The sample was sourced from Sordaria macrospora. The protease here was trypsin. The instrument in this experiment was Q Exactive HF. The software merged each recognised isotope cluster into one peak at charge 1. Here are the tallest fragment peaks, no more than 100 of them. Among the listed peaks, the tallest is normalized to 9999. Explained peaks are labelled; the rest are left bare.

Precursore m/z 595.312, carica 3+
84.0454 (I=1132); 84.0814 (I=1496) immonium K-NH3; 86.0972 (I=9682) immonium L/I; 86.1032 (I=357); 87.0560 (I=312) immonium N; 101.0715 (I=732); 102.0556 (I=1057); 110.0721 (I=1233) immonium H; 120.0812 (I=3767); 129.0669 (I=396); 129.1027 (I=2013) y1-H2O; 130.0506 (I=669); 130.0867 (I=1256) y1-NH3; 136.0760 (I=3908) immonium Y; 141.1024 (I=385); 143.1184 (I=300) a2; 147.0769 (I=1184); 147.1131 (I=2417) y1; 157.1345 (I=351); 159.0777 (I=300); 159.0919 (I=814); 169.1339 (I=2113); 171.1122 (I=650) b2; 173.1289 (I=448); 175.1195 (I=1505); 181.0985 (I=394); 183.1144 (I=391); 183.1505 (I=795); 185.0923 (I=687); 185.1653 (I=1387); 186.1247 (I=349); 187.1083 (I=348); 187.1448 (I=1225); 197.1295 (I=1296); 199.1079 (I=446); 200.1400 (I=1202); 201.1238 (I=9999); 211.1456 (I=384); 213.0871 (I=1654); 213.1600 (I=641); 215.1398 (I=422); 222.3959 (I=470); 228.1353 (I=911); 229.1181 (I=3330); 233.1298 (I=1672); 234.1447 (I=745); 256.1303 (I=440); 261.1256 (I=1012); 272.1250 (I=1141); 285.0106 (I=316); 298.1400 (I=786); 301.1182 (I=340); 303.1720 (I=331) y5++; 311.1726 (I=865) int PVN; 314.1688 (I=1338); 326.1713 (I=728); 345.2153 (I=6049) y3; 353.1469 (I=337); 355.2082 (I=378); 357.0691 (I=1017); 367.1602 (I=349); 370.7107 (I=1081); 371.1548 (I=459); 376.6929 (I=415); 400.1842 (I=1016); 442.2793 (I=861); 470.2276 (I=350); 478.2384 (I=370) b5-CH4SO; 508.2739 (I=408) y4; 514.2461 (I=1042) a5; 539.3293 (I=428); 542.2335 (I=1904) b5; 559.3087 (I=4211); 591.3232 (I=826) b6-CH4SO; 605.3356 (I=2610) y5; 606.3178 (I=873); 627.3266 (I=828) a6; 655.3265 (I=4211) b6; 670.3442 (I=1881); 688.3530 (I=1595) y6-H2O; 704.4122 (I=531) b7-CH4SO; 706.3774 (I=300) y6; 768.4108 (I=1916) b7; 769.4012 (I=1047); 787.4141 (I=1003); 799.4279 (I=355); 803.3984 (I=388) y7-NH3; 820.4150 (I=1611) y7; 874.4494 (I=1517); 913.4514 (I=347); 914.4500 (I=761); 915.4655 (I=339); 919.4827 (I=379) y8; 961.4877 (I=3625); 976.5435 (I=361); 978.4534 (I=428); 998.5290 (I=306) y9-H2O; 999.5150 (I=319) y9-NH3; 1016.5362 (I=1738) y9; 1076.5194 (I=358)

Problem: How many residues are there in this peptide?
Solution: A total of 16 residues.

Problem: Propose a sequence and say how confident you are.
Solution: IGSM[+15.9949]HLLPVNTPYPTK [90%]